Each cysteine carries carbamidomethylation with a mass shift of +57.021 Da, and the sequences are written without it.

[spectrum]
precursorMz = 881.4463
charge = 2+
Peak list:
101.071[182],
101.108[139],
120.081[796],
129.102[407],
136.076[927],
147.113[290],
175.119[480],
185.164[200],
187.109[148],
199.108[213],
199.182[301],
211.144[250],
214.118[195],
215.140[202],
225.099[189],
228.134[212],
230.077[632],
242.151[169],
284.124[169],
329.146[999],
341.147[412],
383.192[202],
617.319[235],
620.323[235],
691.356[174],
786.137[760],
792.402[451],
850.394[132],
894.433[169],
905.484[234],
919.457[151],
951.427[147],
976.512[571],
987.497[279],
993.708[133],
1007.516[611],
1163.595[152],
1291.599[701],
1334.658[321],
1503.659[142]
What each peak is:
175.119: y1 +R
894.433: y7
1007.516: y8 +L
1163.595: y10 +GV
1334.658: y12 +GN
230.077: b2 +ND
329.146: b3 +V
120.081: imm F
Candidate: NDVVGNGVLNVEETFR
ID confidence: strong, 90%
Also possible: none in contention
Chemical formula: C75H120N22O27 | Intensity explained: 31% | Bond coverage: 7 of 15 | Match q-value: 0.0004 | Source protein: EF-hand domain-containing protein (Tb10.61.1550, Q388A8) | Position in protein: 198-213 | Taxon: Trypanosoma brucei | Residues whose order the peaks leave open: N1-D2, G5-N6, G7-V8, N10-F15

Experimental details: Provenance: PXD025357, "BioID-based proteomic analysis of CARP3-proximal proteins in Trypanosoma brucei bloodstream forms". This sample is of Trypanosoma brucei origin. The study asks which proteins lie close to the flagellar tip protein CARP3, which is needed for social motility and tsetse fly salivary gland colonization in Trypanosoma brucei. Recorded for this sample: material: cells; time: bloodstream form. Enzyme used for proteolysis: trypsin. Acquired on Q Exactive. Fragment peaks have been charge-reduced to 1+ wherever their charge could be determined.